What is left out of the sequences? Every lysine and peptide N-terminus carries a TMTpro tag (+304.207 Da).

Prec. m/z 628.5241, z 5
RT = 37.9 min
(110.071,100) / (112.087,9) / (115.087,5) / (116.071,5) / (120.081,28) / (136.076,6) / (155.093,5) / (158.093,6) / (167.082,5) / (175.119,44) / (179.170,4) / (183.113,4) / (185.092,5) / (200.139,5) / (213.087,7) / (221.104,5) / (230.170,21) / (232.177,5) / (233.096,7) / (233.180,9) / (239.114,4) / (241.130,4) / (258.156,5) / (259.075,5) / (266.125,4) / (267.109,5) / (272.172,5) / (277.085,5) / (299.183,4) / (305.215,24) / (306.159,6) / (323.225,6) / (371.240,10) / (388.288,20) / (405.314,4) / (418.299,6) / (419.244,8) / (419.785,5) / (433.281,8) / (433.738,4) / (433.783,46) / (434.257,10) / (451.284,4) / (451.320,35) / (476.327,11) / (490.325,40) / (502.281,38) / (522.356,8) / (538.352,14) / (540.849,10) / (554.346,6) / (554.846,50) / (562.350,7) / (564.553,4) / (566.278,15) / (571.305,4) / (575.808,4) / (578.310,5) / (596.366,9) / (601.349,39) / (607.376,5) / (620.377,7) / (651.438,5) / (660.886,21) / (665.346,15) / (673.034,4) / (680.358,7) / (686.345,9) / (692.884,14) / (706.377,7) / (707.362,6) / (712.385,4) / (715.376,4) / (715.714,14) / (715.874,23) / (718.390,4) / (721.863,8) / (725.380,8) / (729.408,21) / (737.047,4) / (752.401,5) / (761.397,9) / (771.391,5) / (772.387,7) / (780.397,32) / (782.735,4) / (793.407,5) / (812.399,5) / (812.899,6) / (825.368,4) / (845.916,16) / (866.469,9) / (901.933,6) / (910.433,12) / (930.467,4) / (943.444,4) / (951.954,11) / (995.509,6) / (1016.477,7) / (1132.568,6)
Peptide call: EKLEM[Oxidation]EMEAARHEHQVM[Oxidation]LMR
Confidence: 0.75
Lower-ranked matches: EKLEMEM[Oxidation]EAARHEHQVM[Oxidation]LMR 0.25
Positional isomers that this scan does not fully resolve.
Protein match: Non-POU domain-containing octamer-binding protein (NONO, Q15233) | Residues: 294-313 | Precursor neutral mass: 3137.584 Da
Peak identities (top candidate): imm(H) = 110.07; imm(R-NH3) = 112.09; y1-NH3 = 158.09; y1 = 175.12; int AAR = 299.18; intact tag = 305.22; y2 = 306.16; y3 = 419.24; b2++ = 433.78; b1 = 434.26; b3++ = 490.33; y4-CH4SO = 502.28; b4++ = 554.85; y4 = 566.28; y5-CH4SO = 601.35; y5 = 665.35; b6++ = 692.88; y6-CH4SO = 729.41; b13+++ = 737.05; y13-CH4SO++ = 780.40; b14+++ = 782.74; y6 = 793.41; y13++ = 812.40; y13++ isotope = 812.90; y7-CH4SO = 866.47; y7 = 930.47; y8-CH4SO = 995.51; y9-CH4SO = 1132.57

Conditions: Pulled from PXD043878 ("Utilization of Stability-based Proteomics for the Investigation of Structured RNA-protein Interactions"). Organism: Homo sapiens. Sample details: strain: LNCaP; material: nuclear lysate. The peptides result from digestion with trypsin. Spectra from Orbitrap Exploris 480, fragmentation method HCD.